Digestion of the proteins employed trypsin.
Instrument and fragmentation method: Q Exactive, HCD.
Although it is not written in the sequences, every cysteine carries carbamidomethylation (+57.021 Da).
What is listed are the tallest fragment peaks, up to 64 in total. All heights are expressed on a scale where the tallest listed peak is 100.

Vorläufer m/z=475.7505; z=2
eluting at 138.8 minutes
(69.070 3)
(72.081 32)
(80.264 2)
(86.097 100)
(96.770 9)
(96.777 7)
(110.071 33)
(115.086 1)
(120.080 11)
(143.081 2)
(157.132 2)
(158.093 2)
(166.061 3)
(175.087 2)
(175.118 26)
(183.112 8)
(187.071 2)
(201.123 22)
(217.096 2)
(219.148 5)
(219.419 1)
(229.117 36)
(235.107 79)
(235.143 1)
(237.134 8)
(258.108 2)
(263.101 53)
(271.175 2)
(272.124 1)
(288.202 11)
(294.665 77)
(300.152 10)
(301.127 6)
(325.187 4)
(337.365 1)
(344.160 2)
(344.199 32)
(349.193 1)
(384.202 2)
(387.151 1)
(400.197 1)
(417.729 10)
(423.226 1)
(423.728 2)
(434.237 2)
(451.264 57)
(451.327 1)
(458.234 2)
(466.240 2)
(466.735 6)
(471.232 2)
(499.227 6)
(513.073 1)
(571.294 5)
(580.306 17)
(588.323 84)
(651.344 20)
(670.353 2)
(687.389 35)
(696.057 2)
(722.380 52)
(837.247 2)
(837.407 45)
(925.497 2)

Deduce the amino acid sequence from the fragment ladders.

A precursor at m/z 475.7505 with charge 2+ means a neutral mass of 949.486 Da.

For the y series, read from the C-terminus and start from water plus a proton (19.018):
y1 175.118: +156.100 = R
y2 288.202: +113.084 = L/I
y3 451.264: +163.062 = Y
y4 580.306: +129.042 = E
y5 651.344: +71.038 = A
y6 722.380: +71.036 = A
The whole peptide (MH+) lies 228.11 above the last y ion, matching a gap consistent with D + L/I, or E + V

b ions in order from the N-terminus, measured from a proton (1.007):
b2 229.117: +228.110 = a gap consistent with D + L/I, or E + V, or M + P
b3 300.152: +71.035 = A

These steps get as far as <228.110>AAEYLR, leaving the gaps open. Read L as L or I.

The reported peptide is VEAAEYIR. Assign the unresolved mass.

VE weighs 228.111, for the gap of 228.110.
The whole peptide comes to 949.487 Da, against 949.486 measured.

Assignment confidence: firm
Peak labels: 175.118: y1 +R, 288.202: y2 +I, 451.264: y3 +Y, 580.306: y4 +E, 651.344: y5 +A, 722.380: y6 +A, 229.117: b2 +VE, 300.152: b3 +A, 158.093: y1-NH3, 271.175: y2-NH3, 434.237: y3-NH3, 201.123: a2, 115.086: int AA-CO, 143.081: int AA, 272.124: int EAA, 72.081: immonium V, 86.097: immonium L/I